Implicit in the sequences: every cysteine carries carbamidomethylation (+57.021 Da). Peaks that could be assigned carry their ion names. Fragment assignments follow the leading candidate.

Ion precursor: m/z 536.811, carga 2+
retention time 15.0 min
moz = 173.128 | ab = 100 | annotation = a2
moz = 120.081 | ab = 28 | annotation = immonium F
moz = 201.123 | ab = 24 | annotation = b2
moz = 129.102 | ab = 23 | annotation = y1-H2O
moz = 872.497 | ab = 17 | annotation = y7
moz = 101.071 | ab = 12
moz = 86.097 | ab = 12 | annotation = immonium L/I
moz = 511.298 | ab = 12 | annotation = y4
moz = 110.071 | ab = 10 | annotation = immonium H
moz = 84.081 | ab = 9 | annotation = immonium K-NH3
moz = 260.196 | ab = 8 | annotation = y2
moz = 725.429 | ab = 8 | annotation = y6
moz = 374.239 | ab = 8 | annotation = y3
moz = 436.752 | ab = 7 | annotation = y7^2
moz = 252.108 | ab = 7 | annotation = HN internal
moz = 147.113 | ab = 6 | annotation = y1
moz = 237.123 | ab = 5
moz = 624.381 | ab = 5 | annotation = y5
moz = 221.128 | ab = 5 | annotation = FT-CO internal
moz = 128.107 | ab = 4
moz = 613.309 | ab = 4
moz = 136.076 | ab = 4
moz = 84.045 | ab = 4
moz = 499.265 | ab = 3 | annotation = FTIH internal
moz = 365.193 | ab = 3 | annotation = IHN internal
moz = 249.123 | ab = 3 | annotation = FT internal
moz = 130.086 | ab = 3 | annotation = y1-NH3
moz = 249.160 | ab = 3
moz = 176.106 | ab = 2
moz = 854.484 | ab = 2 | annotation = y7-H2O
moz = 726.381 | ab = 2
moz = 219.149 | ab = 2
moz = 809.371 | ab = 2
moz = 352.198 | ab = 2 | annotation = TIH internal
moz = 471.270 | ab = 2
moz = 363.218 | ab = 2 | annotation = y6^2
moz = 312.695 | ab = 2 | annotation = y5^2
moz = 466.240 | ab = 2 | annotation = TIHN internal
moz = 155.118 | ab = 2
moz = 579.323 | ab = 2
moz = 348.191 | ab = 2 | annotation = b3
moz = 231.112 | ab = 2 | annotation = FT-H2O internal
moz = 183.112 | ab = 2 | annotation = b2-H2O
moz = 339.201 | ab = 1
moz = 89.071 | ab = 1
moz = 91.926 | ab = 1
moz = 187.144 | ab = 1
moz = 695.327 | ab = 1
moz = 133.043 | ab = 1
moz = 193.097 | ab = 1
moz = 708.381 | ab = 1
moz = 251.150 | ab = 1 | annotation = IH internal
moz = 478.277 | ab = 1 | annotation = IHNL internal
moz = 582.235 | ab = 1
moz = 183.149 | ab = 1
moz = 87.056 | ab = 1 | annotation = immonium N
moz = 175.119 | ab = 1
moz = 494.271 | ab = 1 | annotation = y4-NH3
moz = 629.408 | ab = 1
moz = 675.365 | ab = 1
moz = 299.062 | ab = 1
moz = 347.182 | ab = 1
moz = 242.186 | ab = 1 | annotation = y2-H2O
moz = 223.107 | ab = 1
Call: TVFTIHNLK 0.99
Modifications: none; Molecular formula: C50H81N13O13; Share of listed intensity explained: 82%; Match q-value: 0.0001; From protein: Glycogen synthase (glgA, A3DC42); Neutral mass: 1071.607 Da

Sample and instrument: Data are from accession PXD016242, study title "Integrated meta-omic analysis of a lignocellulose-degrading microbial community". Conditions of this sample: organism: SEM1b microbial consortium (Ruminiclostridium thermocellum, Coprothermobacter proteolyticus, Methanothermobacter thermautotrophicus and others); material: cells from culture; medium: spruce cellulose medium; time: 18 h. Proteins were subjected to digestion with trypsin. Acquisition details: instrument Q Exactive, fragmentation HCD.